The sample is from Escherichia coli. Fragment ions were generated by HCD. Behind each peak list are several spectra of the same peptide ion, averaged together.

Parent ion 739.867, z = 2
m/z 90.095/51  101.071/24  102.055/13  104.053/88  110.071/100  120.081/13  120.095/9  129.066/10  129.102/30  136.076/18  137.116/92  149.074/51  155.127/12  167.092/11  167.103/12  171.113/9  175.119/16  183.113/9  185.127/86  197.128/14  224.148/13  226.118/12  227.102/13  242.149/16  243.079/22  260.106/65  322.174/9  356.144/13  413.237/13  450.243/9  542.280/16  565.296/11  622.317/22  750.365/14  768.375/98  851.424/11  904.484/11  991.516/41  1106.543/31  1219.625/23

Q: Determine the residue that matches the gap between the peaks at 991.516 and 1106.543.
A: Here the gap is 115.027, a match for aspartate (D) with its residue mass of 115.027.

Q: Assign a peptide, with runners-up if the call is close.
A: MQIDSK[Label:13C(6)15N(2)]PEELDR[Label:13C(6)15N(4)]
ID confidence: firm

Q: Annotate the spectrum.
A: y6 768.375 | imm. M 104.053 | y1 185.127 | b2 260.106 | y8 991.516 | y9 1106.543 | imm. Q 101.071 | y10 1219.625 | b2-NH3 243.079 | y4 542.280 | internal QI 242.149 | y6-H2O 750.365 | internal PEE 356.144 | y3 413.237 | imm. E 102.055 | internal SK[Label:13C(6)15N(2)] 224.148 | internal PE 227.102 | y7 904.484 | internal SK[Label:13C(6)15N(2)]PE 450.243

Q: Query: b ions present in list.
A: b2.

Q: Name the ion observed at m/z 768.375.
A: Ion y6 is the peak at m/z 768.375: the last 6 residues (PEELDR), charge 1+.